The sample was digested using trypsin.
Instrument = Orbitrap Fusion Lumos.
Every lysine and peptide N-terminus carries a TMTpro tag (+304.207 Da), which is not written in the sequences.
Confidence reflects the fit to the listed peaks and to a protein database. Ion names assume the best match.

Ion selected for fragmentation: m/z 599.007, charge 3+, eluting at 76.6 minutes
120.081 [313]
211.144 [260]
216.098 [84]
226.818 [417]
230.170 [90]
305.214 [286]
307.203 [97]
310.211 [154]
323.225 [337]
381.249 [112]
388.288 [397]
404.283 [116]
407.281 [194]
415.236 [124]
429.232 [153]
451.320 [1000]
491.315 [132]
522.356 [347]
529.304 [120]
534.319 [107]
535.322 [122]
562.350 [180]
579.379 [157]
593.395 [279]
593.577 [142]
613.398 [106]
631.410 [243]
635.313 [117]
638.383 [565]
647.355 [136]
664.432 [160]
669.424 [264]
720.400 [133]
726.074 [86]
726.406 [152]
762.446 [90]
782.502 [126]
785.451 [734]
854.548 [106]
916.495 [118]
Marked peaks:
| m/z | ion |
|---|---|
| 120.081 | imm F |
| 216.098 | int SQ |
| 305.214 | cleaved tag |
| 451.320 | y1 |
| 491.315 | b2 |
| 522.356 | y2 |
| 593.395 | y3 |
| 638.383 | b3 |
| 664.432 | y4 |
| 785.451 | b4 |
| 916.495 | b5 |
Likeliest peptide: SVFFMSQAAAK
Posterior probability: 0.98
PTMs: only the fixed ones | Chemical formula: C70[13C]14H133N15[15N]4O21S | Intensity explained: 45% | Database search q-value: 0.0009 | Neutral mass: 1793.999 Da